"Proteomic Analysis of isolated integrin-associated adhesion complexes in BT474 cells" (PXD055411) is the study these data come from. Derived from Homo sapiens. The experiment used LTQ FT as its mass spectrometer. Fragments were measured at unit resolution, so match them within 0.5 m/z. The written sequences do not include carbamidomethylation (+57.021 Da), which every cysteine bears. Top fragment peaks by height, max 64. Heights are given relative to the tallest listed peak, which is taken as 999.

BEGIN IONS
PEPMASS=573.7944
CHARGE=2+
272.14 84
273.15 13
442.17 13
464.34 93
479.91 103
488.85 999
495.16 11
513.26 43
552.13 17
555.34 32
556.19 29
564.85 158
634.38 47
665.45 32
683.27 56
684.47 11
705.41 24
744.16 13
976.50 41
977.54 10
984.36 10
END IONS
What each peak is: no assignments
Assignment: unidentified
Measured neutral mass: 1145.574 Da